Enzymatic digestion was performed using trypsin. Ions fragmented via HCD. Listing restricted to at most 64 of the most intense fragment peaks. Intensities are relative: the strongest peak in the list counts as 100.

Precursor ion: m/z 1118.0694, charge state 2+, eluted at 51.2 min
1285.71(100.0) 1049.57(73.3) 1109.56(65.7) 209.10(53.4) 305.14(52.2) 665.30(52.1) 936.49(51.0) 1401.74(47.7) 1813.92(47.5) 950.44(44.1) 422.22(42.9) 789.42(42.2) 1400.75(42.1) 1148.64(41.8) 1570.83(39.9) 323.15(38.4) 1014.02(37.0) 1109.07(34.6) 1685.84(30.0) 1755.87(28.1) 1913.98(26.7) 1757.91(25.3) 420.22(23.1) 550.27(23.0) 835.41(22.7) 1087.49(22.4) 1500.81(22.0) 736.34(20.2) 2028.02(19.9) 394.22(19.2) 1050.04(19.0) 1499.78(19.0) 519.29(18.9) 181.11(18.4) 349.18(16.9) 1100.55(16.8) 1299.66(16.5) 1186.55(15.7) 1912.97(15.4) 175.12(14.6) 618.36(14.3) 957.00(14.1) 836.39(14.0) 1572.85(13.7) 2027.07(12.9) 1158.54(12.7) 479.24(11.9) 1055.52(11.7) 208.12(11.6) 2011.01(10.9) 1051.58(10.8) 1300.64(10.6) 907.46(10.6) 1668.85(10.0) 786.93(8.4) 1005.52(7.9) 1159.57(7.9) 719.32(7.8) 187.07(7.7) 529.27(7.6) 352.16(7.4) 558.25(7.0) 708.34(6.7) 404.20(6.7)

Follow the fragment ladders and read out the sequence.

The 2+ precursor ion, m/z 1118.0694, has neutral mass 2234.124 Da.

We read the y series from the C-terminus, starting from water plus a proton (19.018):
y1 175.12: +156.10 = R
y3 349.18: +174.06 = possibly S + S
y4 420.22: +71.04 = A
y5 519.29: +99.07 = V
y6 618.36: +99.07 = V
y8 789.42: +171.06 = a gap, perhaps G + N
y9 936.49: +147.07 = F
y10 1049.57: +113.08 = L/I
y11 1148.64: +99.07 = V
y12 1285.71: +137.07 = H
y13 1400.75: +115.04 = D
MH+ - last y ion: 834.38 = an open gap

The b-ion series, read from the N-terminus, with a start of 1.007 (one proton):
b2 209.10: +208.09 = a gap, perhaps A + H
b3 323.15: +114.05 = N
b4 422.22: +99.07 = V
b5 479.24: +57.02 = G
b6 550.27: +71.03 = A
b7 665.30: +115.03 = D
b8 736.34: +71.04 = A
b9 835.41: +99.07 = V
b10 950.44: +115.03 = D
b11 1087.49: +137.05 = H
b12 1186.55: +99.06 = V

Together the steps give [gap 208.09]NVGADAVDHVLF[gap 171.06]VVA[gap 174.06]R, with each open stretch written as its mass. Mass does not tell L from I, so L stands for either.

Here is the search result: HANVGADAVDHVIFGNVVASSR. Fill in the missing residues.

208.09 Da is HA, whose residues add up to 208.096.
171.06 Da is GN, whose residues add up to 171.064.
174.06 Da is SS, whose residues add up to 174.064.
The peptide's calculated mass is 2234.119 Da.

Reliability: 0.99
Assignments: 175.12 y1, 181.11 a2, 187.07 int. AD, 209.10 b2, 305.14 b3-H2O, 323.15 b3, 349.18 y3, 394.22 a4, 404.20 b4-H2O, 420.22 y4, 422.22 b4, 479.24 b5, 519.29 y5, 550.27 b6, 618.36 y6, 665.30 b7, 708.34 a8, 719.32 b8-NH3, 736.34 b8, 789.42 y8, 835.41 b9, 907.46 y18++, 936.49 y9, 950.44 b10, 957.00 y19++, 1005.52 y20-NH3++, 1014.02 y20++, 1049.57 y10, 1087.49 b11, 1109.07 prec-H2O++, 1109.56 prec-NH3++, 1148.64 y11, 1186.55 b12, 1285.71 y12, 1299.66 b13, 1400.75 y13, 1401.74 y13 isotope, 1499.78 y14, 1570.83 y15, 1668.85 y16-NH3, 1685.84 y16, 1813.92 y18, 1912.97 y19, 1913.98 y19 isotope